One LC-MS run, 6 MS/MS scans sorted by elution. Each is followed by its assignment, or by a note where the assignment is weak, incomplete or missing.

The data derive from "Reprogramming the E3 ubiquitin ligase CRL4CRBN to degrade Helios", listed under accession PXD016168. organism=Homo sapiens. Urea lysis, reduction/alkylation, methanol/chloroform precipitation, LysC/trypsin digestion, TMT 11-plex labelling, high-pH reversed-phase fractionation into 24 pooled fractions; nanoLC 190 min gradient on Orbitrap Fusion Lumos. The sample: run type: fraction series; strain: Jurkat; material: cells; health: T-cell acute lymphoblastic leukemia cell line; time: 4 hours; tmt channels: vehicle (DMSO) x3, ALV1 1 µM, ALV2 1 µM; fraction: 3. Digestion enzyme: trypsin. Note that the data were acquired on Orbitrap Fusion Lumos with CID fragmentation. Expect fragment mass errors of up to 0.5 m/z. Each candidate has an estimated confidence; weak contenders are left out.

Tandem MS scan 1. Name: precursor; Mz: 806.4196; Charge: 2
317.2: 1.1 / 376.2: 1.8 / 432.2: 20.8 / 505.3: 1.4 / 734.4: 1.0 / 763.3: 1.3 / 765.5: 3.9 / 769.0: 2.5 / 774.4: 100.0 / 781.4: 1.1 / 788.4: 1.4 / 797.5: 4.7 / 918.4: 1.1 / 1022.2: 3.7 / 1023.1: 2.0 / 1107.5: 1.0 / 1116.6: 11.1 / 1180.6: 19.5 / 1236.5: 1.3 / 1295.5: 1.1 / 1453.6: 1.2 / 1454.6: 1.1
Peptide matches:
#1 [+229.1629]-SN[+0.9840]GQTIM[+15.9949]EEK[+229.1629] | confident, 99%
Elemental formula: C61[13C]8H116N14[15N]2O25S
Calculated mass: 1610.8227 Da
Protein match: Rho guanine nucleotide exchange factor 6 (ARHGEF6, Q15052)
Neutral mass: 1610.825 Da
Labelled peaks:
317.2: 1.1 "b1" / 376.2: 1.8 "y1" / 432.2: 20.8 "b2" / 505.3: 1.4 "y2" / 734.4: 1.0 "unassigned" / 763.3: 1.3 "unassigned" / 765.5: 3.9 "unassigned" / 769.0: 2.5 "unassigned" / 774.4: 100.0 "unassigned" / 781.4: 1.1 "y4" / 788.4: 1.4 "unassigned" / 797.5: 4.7 "precursor-H2O^2" / 918.4: 1.1 "unassigned" / 1022.2: 3.7 "unassigned" / 1023.1: 2.0 "unassigned" / 1107.5: 1.0 "b8" / 1116.6: 11.1 "unassigned" / 1180.6: 19.5 "y8" / 1236.5: 1.3 "b9" / 1295.5: 1.1 "unassigned" / 1453.6: 1.2 "unassigned" / 1454.6: 1.1 "unassigned"

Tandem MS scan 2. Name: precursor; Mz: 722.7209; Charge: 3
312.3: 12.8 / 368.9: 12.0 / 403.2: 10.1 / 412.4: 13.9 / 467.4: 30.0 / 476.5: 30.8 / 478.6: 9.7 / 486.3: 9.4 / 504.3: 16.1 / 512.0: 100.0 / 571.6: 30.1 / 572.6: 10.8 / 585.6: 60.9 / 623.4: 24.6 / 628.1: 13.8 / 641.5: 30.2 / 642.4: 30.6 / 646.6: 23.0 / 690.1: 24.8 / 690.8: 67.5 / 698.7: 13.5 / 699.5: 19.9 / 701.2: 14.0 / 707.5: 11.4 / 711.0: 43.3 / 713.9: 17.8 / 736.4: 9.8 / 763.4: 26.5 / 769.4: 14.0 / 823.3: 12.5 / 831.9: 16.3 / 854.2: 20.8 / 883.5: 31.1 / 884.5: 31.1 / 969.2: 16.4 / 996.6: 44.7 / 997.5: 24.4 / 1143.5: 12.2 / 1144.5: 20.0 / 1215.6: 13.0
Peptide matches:
#1 [+229.1629]-QQHLSQAFINQHTVER as its M+1 isotope | fairly confident, 85%
#2 [+229.1629]-QQHLSQAFIN[+0.9840]QHTVER | doubtful, 15%
Deamidation and a 13C precursor both add about 1 Da.
Elemental formula: C91[13C]4H150N29[15N]O28
Calculated mass: 2164.1340 Da
Protein match: Zinc finger CCCH domain-containing protein 8 (ZC3H8, Q8N5P1)
Neutral mass: 2165.141 Da (M+1 peak)
Labelled peaks for the leading candidate:
312.3: 12.8 "b3^2" / 368.9: 12.0 "b4^2" / 403.2: 10.1 "y3" / 412.4: 13.9 "b5^2" / 467.4: 30.0 "unassigned" / 476.5: 30.8 "b6^2" / 478.6: 9.7 "unassigned" / 486.3: 9.4 "b2 or y4-H2O" / 504.3: 16.1 "y4" / 512.0: 100.0 "b7^2" / 571.6: 30.1 "unassigned" / 572.6: 10.8 "unassigned" / 585.6: 60.9 "b8^2" / 623.4: 24.6 "b3" / 628.1: 13.8 "unassigned" / 641.5: 30.2 "y5" / 642.4: 30.6 "unassigned" / 646.6: 23.0 "unassigned" / 690.1: 24.8 "b10-H2O^2" / 690.8: 67.5 "unassigned" / 698.7: 13.5 "unassigned" / 699.5: 19.9 "unassigned" / 701.2: 14.0 "unassigned" / 707.5: 11.4 "unassigned" / 711.0: 43.3 "unassigned" / 713.9: 17.8 "unassigned" / 736.4: 9.8 "b4" / 763.4: 26.5 "unassigned" / 769.4: 14.0 "y6" / 823.3: 12.5 "unassigned" / 831.9: 16.3 "unassigned" / 854.2: 20.8 "unassigned" / 883.5: 31.1 "y7" / 884.5: 31.1 "unassigned" / 969.2: 16.4 "unassigned" / 996.6: 44.7 "y8" / 997.5: 24.4 "y8+i" / 1143.5: 12.2 "y9" / 1144.5: 20.0 "unassigned" / 1215.6: 13.0 "unassigned"

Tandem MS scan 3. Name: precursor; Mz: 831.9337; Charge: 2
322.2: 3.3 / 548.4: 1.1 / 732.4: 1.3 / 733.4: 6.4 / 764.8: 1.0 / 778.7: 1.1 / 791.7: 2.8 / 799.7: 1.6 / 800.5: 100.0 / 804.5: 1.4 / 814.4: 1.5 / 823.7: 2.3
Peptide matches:
#1 [+229.1629]-GYQM[+15.9949]NFETAK[+229.1629] | tentative, 40%
Neutral mass: 1661.853 Da
Labelled peaks:
322.2: 3.3 "unassigned" / 548.4: 1.1 "y3" / 732.4: 1.3 "unassigned" / 733.4: 6.4 "unassigned" / 764.8: 1.0 "unassigned" / 778.7: 1.1 "unassigned" / 791.7: 2.8 "unassigned" / 799.7: 1.6 "unassigned" / 800.5: 100.0 "unassigned" / 804.5: 1.4 "unassigned" / 814.4: 1.5 "unassigned" / 823.7: 2.3 "unassigned"

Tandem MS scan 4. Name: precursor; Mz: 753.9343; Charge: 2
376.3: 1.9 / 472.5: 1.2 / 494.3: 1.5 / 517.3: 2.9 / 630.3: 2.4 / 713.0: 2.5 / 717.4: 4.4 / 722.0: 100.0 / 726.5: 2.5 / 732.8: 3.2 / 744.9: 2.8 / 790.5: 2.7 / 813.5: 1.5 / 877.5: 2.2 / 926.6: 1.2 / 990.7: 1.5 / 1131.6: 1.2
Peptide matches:
#1 [+229.1629]-TGEISPGM[+15.9949]IK[+229.1629] | fairly confident, 90%
Elemental formula: C60[13C]8H117N13[15N]2O20S
Calculated mass: 1505.8529 Da
Protein match: Triosephosphate isomerase (TPI1, P60174)
Neutral mass: 1505.854 Da
Labelled peaks:
376.3: 1.9 "y1" / 472.5: 1.2 "unassigned" / 494.3: 1.5 "unassigned" / 517.3: 2.9 "b3" / 630.3: 2.4 "b4" / 713.0: 2.5 "unassigned" / 717.4: 4.4 "b5" / 722.0: 100.0 "unassigned" / 726.5: 2.5 "unassigned" / 732.8: 3.2 "unassigned" / 744.9: 2.8 "precursor-H2O^2" / 790.5: 2.7 "y5" / 813.5: 1.5 "unassigned" / 877.5: 2.2 "y6" / 926.6: 1.2 "unassigned" / 990.7: 1.5 "unassigned" / 1131.6: 1.2 "b9"

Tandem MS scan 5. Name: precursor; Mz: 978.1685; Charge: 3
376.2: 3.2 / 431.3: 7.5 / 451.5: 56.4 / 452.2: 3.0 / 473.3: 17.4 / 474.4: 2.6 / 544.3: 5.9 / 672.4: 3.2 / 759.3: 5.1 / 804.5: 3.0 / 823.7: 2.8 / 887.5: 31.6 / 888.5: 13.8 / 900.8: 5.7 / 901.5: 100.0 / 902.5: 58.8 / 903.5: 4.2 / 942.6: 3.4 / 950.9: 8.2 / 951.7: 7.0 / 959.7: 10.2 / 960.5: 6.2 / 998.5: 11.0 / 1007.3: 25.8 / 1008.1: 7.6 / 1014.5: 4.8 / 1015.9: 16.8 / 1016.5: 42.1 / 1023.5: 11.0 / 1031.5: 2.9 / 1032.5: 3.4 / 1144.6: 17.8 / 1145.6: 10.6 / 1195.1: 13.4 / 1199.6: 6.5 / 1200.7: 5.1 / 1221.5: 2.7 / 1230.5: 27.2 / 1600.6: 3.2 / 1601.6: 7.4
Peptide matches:
#1 [+229.1629]-SNPGSSQPSGAGTSNSGSGALPPYAPK[+229.1629] as its M+1 isotope | leaning, 65%
#2 [+229.1629]-SNPGSSQPSGAGTSN[+0.9840]SGSGALPPYAPK[+229.1629] | doubtful, 25%
Deamidation and a 13C precursor both add about 1 Da.
Protein match: Zinc finger CCCH domain-containing protein 6 (ZC3H6, P61129)
Neutral mass: 2931.484 Da (M+1 peak)
Labelled peaks for the leading candidate:
376.2: 3.2 "y1" / 431.3: 7.5 "b2" / 451.5: 56.4 "y6^2" / 452.2: 3.0 "unassigned" / 473.3: 17.4 "y2" / 474.4: 2.6 "y2+i" / 544.3: 5.9 "y3" / 672.4: 3.2 "b5" / 759.3: 5.1 "b6" / 804.5: 3.0 "y5" / 823.7: 2.8 "b16^2" / 887.5: 31.6 "b7" / 888.5: 13.8 "b7+i" / 900.8: 5.7 "unassigned" / 901.5: 100.0 "y6" / 902.5: 58.8 "unassigned" / 903.5: 4.2 "unassigned" / 942.6: 3.4 "unassigned" / 950.9: 8.2 "b20-H2O^2 or b20-NH3^2" / 951.7: 7.0 "unassigned" / 959.7: 10.2 "b20^2" / 960.5: 6.2 "unassigned" / 998.5: 11.0 "unassigned" / 1007.3: 25.8 "b21-H2O^2" / 1008.1: 7.6 "unassigned" / 1014.5: 4.8 "unassigned" / 1015.9: 16.8 "b21^2" / 1016.5: 42.1 "unassigned" / 1023.5: 11.0 "y20^2" / 1031.5: 2.9 "unassigned" / 1032.5: 3.4 "unassigned" / 1144.6: 17.8 "unassigned" / 1145.6: 10.6 "unassigned" / 1195.1: 13.4 "b24^2" / 1199.6: 6.5 "b11" / 1200.7: 5.1 "b11+i" / 1221.5: 2.7 "unassigned" / 1230.5: 27.2 "b25^2" / 1600.6: 3.2 "unassigned" / 1601.6: 7.4 "unassigned"

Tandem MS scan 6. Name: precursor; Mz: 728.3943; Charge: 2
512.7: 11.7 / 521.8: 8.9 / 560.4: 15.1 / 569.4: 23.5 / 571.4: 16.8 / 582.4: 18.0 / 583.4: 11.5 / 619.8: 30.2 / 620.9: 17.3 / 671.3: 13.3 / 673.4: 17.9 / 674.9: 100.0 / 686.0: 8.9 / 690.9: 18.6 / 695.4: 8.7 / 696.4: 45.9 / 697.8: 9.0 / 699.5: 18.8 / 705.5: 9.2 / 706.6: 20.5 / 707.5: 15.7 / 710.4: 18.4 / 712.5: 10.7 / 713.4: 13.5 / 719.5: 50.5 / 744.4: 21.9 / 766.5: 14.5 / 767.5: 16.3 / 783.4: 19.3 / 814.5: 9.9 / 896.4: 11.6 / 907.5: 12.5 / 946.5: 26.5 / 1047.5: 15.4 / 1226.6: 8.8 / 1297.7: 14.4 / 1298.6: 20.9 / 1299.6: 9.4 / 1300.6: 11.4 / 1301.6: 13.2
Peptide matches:
#1 [+229.1629]-GSWIAYSTVSR | leaning, 80%
Neutral mass: 1454.774 Da
Labelled peaks:
512.7: 11.7 "unassigned" / 521.8: 8.9 "unassigned" / 560.4: 15.1 "b3" / 569.4: 23.5 "unassigned" / 571.4: 16.8 "unassigned" / 582.4: 18.0 "unassigned" / 583.4: 11.5 "unassigned" / 619.8: 30.2 "unassigned" / 620.9: 17.3 "unassigned" / 671.3: 13.3 "unassigned" / 673.4: 17.9 "b4" / 674.9: 100.0 "unassigned" / 686.0: 8.9 "unassigned" / 690.9: 18.6 "unassigned" / 695.4: 8.7 "y6-NH3" / 696.4: 45.9 "unassigned" / 697.8: 9.0 "unassigned" / 699.5: 18.8 "unassigned" / 705.5: 9.2 "unassigned" / 706.6: 20.5 "unassigned" / 707.5: 15.7 "unassigned" / 710.4: 18.4 "unassigned" / 712.5: 10.7 "y6" / 713.4: 13.5 "unassigned" / 719.5: 50.5 "precursor-H2O^2" / 744.4: 21.9 "b5" / 766.5: 14.5 "unassigned" / 767.5: 16.3 "unassigned" / 783.4: 19.3 "y7" / 814.5: 9.9 "unassigned" / 896.4: 11.6 "y8" / 907.5: 12.5 "b6" / 946.5: 26.5 "unassigned" / 1047.5: 15.4 "unassigned" / 1226.6: 8.8 "unassigned" / 1297.7: 14.4 "unassigned" / 1298.6: 20.9 "unassigned" / 1299.6: 9.4 "unassigned" / 1300.6: 11.4 "unassigned" / 1301.6: 13.2 "unassigned"